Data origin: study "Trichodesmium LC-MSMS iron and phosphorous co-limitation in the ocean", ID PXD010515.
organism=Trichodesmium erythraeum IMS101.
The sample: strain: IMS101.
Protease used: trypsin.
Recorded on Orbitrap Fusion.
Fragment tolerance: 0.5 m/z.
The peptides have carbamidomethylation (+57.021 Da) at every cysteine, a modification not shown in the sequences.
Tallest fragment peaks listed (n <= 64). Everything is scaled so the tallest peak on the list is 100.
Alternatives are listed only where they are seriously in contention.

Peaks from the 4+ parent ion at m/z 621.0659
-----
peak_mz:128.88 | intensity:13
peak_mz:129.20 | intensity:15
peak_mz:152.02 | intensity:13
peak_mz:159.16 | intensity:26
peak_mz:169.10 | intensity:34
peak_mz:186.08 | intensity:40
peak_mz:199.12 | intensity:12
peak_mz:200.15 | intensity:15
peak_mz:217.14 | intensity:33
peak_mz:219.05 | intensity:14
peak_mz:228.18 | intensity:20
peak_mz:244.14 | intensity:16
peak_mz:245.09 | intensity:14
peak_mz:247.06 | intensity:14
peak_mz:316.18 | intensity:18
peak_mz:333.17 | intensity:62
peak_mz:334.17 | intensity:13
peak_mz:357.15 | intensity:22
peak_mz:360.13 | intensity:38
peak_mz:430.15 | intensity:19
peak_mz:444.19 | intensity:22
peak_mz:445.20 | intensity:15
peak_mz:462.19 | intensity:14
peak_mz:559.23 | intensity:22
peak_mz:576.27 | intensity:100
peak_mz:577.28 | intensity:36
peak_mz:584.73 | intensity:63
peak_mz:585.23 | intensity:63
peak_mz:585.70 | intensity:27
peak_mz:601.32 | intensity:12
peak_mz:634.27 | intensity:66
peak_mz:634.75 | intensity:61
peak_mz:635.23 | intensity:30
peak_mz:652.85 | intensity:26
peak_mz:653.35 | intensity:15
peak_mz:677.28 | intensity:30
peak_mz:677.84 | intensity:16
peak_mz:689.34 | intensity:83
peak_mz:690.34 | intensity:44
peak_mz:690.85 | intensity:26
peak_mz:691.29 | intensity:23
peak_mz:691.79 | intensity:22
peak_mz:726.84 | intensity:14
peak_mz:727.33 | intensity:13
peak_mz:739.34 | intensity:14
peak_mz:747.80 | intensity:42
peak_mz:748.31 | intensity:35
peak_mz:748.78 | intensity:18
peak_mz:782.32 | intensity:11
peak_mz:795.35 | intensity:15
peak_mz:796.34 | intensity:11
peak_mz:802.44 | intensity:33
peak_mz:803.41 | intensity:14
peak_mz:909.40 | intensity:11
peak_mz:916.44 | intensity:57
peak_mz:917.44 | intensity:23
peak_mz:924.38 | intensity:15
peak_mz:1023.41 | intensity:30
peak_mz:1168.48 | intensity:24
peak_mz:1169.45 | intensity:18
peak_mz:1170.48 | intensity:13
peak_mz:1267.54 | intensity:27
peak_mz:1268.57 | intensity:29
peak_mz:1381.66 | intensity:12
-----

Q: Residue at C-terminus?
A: Lysine, K.

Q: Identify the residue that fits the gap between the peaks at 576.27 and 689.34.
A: Spacing 113.07 -> leucine or isoleucine (L/I), residue mass 113.08.

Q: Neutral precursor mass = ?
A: M = (m/z − 1.00728) × 4 = 2480.234 Da.

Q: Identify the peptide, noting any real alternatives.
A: {"GQPFDIKDHEGEVINIINEWK": 0.99}

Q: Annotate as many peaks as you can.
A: 333.17 y2 | 462.19 y3 | 576.27 y4 | 689.34 y5 | 802.44 y6 | 916.44 y7 | 186.08 b2 | 430.15 b4 | 584.73 b10 2+ | 677.28 b12 2+ | 726.84 b13 2+ | 1168.48 b20 2+ | 316.18 y2-NH3 | 444.19 y3-H2O | 559.23 y4-NH3 | 169.10 b2-NH3 | 159.16 immonium W | 577.28 y4 iso1 | 690.34 y5 iso1 | 803.41 y6 iso1 | 917.44 y7 iso1

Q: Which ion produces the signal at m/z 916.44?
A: It is y7 at m/z 916.44: the last 7 residues (NIINEWK), charge 1+.

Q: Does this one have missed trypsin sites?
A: Missed cleavage count: 1; located after K7.

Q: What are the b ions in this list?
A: b2, b4, b10, b12, b13 and b20.

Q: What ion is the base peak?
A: m/z: 576.27 | Ion: y4 | Description: the last 4 residues (NEWK), charge 1+